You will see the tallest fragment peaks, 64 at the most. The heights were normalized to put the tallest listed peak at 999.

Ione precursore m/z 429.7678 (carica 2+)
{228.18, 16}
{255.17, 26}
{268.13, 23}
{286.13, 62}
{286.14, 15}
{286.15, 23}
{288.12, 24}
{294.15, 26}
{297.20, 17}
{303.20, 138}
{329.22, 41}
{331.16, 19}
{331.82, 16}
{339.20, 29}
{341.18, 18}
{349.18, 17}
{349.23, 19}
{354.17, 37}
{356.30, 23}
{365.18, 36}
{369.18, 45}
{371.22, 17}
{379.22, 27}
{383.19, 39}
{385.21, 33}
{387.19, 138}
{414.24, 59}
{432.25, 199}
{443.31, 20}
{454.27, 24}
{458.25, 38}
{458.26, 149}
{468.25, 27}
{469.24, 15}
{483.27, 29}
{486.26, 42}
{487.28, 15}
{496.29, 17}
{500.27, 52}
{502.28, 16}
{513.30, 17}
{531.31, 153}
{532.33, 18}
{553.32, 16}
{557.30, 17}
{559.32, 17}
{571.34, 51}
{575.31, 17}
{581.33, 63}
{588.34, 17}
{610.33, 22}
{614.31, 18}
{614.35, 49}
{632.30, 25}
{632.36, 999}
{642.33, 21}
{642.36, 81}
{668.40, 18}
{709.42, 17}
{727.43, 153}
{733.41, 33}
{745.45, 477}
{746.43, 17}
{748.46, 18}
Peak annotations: 303.20: y3 +GVK | 432.25: y4 +E | 531.31: y5 +V | 632.36: y6 +T | 745.45: y7 +L | 414.24: y4-18 | 513.30: y5-18 | 614.35: y6-18 | 727.43: y7-18 | 268.13: int(VEG-18) | 286.14: int(VEG) | 385.21: int(VEGV) | 387.19: int(TVEG)
Peptide matches: {"ILTVEGVK": 0.99}
Chemical formula: C39H71N9O12
Calculated monoisotopic mass: 857.5222 Da
Precursor error: -1.4 ppm
Intensity explained: 62%
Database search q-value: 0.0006
Residues whose order the peaks leave open: G6-K8

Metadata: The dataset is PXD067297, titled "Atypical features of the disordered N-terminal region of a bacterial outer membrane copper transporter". The biological source of the sample is Caulobacter vibrioides NA1000. Enzymatic digestion was performed using trypsin. Measurements were performed with timsTOF Pro as the instrument.